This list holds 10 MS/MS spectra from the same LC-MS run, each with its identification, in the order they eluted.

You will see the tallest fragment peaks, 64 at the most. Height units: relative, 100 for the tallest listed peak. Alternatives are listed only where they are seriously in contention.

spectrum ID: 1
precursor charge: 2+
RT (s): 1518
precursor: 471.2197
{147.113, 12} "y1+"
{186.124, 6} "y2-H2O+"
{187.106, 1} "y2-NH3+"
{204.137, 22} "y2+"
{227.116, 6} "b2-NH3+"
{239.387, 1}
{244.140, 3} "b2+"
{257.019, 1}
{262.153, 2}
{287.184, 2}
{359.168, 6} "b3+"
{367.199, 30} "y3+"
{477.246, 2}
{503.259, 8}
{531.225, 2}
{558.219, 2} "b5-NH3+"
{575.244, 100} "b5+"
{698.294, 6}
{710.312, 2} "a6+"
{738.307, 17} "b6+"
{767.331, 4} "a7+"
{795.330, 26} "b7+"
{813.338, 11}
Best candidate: SRDTDYGK [99%]
Error: -0.2 ppm | Matched intensity: 87% | Backbone bonds with an ion: 5 of 7

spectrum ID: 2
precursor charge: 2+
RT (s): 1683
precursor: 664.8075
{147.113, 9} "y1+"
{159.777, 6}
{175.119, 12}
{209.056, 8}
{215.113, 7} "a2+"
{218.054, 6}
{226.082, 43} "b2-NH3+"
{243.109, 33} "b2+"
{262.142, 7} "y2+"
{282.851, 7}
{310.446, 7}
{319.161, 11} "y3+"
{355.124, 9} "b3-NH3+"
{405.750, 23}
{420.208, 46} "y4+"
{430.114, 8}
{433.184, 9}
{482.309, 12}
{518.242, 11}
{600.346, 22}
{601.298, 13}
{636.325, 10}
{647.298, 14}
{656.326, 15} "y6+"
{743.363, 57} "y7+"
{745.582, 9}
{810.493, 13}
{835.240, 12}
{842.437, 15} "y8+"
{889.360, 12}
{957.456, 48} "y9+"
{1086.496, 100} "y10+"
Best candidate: NQEDVSHVTGDK [99%]
Error: +0.0 ppm | Matched intensity: 65% | Backbone bonds with an ion: 9 of 11

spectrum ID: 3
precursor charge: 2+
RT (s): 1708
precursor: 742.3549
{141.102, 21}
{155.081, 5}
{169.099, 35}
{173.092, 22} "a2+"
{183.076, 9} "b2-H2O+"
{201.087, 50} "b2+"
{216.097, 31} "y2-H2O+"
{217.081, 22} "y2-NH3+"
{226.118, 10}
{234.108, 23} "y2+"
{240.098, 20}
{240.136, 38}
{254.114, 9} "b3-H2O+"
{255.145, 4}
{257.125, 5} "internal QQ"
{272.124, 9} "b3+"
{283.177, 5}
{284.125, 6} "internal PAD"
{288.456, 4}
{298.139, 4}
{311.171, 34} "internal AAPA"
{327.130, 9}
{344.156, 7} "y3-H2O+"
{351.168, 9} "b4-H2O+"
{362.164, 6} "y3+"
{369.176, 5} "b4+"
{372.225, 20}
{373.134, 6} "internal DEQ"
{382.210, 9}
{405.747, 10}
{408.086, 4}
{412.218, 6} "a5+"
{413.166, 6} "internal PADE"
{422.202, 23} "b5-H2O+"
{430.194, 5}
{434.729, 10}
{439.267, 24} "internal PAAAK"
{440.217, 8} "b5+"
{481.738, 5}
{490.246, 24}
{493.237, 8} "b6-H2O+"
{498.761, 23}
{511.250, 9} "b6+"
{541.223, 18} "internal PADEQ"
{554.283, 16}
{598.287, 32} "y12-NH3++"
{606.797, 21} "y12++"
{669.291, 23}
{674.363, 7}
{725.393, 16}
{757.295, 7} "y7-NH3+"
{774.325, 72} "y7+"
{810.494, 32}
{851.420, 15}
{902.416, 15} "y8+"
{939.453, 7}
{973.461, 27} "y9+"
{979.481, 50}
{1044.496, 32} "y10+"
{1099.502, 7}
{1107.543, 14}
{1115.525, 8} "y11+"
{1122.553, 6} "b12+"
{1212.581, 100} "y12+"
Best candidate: EAAPAAAKPADEQQS [99%]
Error: +0.1 ppm | Matched intensity: 60% | Backbone bonds with an ion: 9 of 14

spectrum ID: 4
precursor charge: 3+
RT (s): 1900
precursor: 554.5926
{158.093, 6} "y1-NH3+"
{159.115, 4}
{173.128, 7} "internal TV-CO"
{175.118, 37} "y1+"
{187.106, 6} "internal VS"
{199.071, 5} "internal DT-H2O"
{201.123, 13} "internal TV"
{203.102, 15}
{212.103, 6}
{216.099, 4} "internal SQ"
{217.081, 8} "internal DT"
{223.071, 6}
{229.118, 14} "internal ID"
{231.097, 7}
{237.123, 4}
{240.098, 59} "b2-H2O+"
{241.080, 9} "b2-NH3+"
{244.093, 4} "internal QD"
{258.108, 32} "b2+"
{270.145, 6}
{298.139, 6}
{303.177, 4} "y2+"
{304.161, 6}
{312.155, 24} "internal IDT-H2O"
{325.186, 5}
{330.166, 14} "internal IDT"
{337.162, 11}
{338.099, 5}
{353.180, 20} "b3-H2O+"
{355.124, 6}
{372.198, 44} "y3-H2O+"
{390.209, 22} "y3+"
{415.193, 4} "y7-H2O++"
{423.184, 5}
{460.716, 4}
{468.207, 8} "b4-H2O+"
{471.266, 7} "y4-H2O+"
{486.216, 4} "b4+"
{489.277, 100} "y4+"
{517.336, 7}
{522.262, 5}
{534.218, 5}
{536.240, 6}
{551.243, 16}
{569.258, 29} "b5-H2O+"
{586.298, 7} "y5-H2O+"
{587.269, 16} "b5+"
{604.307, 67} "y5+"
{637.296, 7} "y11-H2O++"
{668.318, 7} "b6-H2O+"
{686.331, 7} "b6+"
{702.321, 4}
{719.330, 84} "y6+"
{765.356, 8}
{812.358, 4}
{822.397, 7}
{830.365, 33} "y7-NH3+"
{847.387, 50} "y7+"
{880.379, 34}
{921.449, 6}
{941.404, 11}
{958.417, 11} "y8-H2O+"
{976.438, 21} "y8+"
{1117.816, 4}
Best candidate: EQIDTVEQDDVSQR [99%]
Error: +1.2 ppm | Matched intensity: 79% | Backbone bonds with an ion: 11 of 13

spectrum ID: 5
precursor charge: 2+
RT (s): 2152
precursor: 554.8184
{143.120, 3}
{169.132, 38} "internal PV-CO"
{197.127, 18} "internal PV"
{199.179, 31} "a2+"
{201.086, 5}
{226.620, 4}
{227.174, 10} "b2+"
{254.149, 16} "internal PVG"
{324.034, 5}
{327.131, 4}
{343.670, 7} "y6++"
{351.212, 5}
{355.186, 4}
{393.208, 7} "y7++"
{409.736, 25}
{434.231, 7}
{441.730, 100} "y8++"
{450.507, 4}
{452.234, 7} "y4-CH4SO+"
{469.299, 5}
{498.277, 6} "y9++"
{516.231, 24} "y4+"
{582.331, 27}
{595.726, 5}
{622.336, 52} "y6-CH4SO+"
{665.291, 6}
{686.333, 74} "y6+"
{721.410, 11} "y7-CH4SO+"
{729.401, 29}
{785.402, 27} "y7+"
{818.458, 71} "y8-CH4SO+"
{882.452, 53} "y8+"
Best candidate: ILPVGIHM[+15.9949]GR [99%]
Error: -0.0 ppm | Matched intensity: 80% | Backbone bonds with an ion: 5 of 9

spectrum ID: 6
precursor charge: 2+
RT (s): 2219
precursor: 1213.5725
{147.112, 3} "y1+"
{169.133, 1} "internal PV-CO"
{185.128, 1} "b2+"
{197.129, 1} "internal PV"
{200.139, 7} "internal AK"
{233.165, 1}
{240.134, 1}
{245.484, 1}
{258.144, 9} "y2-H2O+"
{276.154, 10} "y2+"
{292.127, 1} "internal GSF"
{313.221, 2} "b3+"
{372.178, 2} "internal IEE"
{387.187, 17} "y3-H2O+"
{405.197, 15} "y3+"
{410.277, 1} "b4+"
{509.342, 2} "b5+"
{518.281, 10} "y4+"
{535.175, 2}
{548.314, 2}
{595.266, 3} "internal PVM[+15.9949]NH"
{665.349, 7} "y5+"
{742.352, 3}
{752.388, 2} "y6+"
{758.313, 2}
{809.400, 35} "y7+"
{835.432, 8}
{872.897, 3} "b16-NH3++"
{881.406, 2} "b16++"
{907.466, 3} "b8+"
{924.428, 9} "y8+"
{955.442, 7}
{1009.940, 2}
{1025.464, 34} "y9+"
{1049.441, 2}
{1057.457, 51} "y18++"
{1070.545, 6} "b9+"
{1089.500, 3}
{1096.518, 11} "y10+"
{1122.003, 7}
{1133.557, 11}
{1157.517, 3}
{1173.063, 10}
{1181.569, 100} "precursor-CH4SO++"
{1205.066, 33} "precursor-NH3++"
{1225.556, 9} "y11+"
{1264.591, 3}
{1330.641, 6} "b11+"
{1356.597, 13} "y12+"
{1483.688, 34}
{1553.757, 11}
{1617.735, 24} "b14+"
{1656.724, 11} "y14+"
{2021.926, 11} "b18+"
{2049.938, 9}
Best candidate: IAKPVM[+15.9949]NHYMEATDGSFIEEK [99%]
Error: +0.4 ppm | Matched intensity: 79% | Backbone bonds with an ion: 18 of 20

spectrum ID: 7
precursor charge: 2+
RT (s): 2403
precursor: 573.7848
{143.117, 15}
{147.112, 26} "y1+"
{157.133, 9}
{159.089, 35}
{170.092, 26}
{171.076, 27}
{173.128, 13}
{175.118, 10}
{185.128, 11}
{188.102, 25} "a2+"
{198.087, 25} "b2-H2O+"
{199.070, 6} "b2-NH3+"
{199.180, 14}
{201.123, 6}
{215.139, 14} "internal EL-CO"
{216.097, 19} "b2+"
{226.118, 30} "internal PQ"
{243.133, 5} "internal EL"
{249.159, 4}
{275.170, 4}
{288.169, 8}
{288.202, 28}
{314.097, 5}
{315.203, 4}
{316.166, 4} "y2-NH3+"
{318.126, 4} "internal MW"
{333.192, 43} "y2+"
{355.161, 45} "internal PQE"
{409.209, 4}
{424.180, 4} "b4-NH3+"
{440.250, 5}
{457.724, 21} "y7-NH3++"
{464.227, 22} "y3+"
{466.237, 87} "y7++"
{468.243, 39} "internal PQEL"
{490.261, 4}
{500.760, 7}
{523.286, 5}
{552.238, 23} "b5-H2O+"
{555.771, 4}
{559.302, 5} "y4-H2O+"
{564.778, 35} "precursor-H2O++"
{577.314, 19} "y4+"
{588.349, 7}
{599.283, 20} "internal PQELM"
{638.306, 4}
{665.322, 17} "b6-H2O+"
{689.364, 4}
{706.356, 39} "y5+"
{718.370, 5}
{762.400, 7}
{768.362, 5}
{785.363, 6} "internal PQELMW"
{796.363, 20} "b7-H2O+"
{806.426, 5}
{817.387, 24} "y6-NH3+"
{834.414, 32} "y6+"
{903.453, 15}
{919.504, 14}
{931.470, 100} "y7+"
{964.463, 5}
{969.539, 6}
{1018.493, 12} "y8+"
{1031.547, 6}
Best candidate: QSPQELMWK [99%]
Error: +1.0 ppm | Matched intensity: 70% | Backbone bonds with an ion: 8 of 8

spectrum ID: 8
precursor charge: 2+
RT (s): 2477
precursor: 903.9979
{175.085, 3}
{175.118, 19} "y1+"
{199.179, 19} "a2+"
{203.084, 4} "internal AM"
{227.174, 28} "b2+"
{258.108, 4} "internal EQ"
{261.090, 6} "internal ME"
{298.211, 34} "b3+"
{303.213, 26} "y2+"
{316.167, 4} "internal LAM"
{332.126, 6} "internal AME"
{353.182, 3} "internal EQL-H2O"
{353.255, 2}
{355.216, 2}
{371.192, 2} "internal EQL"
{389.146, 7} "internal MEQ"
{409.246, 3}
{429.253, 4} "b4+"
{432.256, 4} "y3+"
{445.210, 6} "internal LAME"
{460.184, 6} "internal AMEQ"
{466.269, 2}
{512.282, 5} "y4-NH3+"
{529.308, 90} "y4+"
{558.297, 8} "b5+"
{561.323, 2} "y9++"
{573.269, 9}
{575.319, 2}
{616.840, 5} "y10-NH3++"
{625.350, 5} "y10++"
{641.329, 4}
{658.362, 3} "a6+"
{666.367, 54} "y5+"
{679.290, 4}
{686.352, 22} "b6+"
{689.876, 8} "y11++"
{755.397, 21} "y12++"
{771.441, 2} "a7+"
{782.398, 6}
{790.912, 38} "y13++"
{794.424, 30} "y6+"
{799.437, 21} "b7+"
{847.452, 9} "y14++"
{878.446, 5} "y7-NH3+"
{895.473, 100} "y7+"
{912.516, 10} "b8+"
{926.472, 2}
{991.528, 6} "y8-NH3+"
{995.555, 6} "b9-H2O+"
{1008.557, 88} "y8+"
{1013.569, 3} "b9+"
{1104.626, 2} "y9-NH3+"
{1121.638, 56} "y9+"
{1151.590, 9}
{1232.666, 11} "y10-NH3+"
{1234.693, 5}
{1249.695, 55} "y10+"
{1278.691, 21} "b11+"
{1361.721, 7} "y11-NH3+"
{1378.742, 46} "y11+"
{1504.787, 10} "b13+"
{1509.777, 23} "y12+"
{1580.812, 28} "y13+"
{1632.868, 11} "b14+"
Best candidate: LLAMEQLLTQHPEKR [99%]
Error: -0.5 ppm | Matched intensity: 95% | Backbone bonds with an ion: 14 of 14

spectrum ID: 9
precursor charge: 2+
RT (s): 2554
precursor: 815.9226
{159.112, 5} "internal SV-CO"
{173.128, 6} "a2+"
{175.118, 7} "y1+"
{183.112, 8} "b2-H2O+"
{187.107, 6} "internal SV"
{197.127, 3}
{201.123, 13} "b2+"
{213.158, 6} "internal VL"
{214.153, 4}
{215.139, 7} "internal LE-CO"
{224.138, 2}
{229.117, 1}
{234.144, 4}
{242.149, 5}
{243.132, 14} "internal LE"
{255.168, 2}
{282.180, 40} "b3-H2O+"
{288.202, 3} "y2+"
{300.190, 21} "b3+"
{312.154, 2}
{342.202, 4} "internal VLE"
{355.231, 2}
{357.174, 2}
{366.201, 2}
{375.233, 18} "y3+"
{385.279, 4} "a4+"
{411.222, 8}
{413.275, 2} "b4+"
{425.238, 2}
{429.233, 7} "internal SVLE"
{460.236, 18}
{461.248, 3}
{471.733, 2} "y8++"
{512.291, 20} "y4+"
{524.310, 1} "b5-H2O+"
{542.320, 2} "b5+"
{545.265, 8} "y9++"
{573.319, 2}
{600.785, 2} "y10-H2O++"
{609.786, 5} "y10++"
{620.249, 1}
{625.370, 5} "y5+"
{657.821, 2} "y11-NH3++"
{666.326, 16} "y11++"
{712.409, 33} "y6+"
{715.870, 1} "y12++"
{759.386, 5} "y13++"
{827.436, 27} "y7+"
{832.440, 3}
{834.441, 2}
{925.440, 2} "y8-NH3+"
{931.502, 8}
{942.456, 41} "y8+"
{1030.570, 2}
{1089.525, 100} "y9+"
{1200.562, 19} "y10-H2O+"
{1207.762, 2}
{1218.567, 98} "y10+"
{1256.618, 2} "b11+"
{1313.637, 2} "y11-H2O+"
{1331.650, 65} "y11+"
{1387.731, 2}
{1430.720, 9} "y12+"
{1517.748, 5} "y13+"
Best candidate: ISVLEFDDSIHSLR [99%]
Error: -3.4 ppm | Matched intensity: 89% | Backbone bonds with an ion: 13 of 13

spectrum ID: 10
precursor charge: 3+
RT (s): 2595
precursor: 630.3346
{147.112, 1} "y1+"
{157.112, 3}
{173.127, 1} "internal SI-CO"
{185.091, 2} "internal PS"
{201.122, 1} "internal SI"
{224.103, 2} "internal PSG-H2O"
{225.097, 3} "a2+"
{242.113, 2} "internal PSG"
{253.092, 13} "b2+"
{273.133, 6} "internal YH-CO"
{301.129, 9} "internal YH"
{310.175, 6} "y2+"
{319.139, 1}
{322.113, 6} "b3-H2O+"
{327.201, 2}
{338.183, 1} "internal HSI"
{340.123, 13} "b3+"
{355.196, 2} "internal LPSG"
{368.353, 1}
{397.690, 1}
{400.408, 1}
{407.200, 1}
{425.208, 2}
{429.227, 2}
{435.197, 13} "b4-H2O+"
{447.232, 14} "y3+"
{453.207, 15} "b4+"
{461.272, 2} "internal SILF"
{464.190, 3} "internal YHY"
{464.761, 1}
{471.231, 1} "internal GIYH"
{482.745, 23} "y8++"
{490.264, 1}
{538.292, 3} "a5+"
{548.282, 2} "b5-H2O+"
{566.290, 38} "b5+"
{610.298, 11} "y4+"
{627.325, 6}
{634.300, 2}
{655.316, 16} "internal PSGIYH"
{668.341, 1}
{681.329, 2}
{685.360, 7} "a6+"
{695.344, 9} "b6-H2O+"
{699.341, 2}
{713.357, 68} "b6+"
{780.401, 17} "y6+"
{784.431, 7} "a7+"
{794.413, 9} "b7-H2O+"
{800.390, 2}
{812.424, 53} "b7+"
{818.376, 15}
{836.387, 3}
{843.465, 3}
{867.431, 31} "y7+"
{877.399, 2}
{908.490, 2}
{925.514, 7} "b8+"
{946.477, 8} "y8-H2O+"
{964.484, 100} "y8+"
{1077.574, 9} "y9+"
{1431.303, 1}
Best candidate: DHSILFVLPSGIYHYK [99%]
Error: -3.4 ppm | Matched intensity: 90% | Backbone bonds with an ion: 13 of 15

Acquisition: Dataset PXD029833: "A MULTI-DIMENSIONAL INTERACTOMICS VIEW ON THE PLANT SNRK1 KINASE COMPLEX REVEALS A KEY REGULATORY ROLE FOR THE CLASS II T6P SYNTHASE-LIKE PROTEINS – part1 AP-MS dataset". In terms of species, the sample is from Arabidopsis thaliana. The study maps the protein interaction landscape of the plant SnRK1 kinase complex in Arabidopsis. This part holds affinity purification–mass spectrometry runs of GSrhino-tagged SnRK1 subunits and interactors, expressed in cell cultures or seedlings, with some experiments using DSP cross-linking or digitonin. The digest was prepared with trypsin.